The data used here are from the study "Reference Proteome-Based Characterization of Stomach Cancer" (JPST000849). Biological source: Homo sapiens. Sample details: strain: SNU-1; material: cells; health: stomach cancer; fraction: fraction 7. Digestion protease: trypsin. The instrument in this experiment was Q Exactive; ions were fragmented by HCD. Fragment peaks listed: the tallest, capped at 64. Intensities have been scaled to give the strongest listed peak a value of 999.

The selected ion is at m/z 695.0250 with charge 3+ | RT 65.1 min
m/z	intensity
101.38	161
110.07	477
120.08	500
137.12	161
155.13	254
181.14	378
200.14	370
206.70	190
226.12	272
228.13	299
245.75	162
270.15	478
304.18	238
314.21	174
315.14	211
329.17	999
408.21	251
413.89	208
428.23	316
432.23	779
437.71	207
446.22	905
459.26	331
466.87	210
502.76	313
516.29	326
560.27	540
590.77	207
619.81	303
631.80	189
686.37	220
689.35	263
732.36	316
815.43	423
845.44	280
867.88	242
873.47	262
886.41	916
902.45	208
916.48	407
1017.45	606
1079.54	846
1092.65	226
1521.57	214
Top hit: R[Label:13C(6)]HEMPPHIYAITDTAYR[Label:13C(6)]
Match probability: 0.99
Modified residues: a heavy SILAC label on R1 and a heavy SILAC label on R17
Formula: C80[13C]12H139N27O26S
Calculated mass: 2082.0508 Da
Error: +1.1 ppm
Share of listed intensity explained: 41%
Source protein: Myosin-9 (MYH9, P35579)
Residues: 143-159
Observed mass: 2082.053 Da
Order not shown by the fragments: R1-M4, P6-H7, T12-D13, T14-Y16
Annotated peaks:
110.07	immonium H
181.14	y1
329.17	b5(2+)
437.71	b7-17(2+)
446.22	b7(2+)
502.76	b8(2+)
516.29	y4
560.27	b4
619.81	b10(2+)
689.35	p-17(3+)
732.36	y6
845.44	y7
916.48	y8
1079.54	y9